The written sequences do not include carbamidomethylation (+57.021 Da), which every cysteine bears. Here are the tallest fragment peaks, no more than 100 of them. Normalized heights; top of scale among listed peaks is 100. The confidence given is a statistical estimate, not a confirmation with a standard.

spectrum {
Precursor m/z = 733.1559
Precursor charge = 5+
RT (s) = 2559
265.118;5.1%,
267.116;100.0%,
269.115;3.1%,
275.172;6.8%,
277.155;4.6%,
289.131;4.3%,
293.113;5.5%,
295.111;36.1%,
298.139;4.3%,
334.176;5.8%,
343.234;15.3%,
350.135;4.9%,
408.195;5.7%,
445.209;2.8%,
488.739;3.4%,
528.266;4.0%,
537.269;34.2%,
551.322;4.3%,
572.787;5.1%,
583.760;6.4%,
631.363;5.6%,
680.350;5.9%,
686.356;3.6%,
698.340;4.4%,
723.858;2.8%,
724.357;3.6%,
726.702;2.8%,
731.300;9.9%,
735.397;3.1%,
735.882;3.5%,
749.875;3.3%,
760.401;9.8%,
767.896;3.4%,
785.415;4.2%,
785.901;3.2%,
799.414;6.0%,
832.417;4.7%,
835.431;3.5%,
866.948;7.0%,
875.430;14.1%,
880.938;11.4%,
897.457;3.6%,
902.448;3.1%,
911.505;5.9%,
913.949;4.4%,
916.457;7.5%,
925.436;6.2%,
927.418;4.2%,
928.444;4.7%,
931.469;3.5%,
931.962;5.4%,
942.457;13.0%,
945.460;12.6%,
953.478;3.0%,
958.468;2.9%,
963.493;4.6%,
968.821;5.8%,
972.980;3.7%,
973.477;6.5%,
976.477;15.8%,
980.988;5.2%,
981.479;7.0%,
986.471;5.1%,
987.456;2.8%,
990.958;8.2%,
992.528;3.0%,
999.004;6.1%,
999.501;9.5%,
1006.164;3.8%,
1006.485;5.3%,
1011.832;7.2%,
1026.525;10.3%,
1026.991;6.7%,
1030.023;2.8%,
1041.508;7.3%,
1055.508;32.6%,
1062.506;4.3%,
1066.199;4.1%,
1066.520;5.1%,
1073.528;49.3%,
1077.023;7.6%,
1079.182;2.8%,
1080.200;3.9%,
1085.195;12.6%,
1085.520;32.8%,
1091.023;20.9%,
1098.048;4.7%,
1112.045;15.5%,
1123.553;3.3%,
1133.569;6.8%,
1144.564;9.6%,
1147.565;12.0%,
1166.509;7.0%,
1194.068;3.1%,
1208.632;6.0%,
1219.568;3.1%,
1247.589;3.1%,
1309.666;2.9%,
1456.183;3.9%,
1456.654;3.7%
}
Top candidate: MYLGYEYVTAIRNLREGTCPEAPTDECKPVK with an M+1 precursor
Conf.: favoured
Could also be: MYLGYEYVTAIRN[Deamidated]LREGTCPEAPTDECKPVK (outside chance)
Deamidation and a 13C precursor both add about 1 Da.
Species: Homo sapiens
Peak assignments under the best match:
| m/z | ion |
|---|---|
| 267.116 | a2+ |
| 1073.528 | y9+ |
| 295.111 | b2+ |
| 537.269 | y9++ |
| 1085.520 | y28+++ iso1 |
| 976.477 | y8+ |
| 343.234 | y3+ |
| 875.430 | y7+ |
| 1085.195 | y28+++ |
| 731.300 | int PTDECK |
| 760.401 | y6+ |
| 1144.564 | y10+ |
| 1011.832 | y26+++ |
| 968.821 | y25+++ |
| 334.176 | int YLG |
| 408.195 | b3+ |
| 631.363 | y5+ |
| 293.113 | int YE |
| 572.787 | y10++ |
| 265.118 | int YE-CO |
| 350.135 | int GYE |
| 277.155 | int YL |
| 289.131 | int CK |
| 298.139 | int PEA |
| 528.266 | y9-H2O++ |
| 835.431 | b14-H2O++ |
| 488.739 | y8++ |
| 958.468 | y8-H2O+ |
| 987.456 | y17++ |

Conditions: organism=Homo sapiens. The sample: strain: primary adipose-derived stem cells; medium: StemPro E8 serum- and albumin-free medium; time: 24 h preconditioning; method: nanoUPLC C18 reversed phase, Q Exactive Plus, positive mode, label-free. Digested with trypsin. The method of fragmentation was HCD.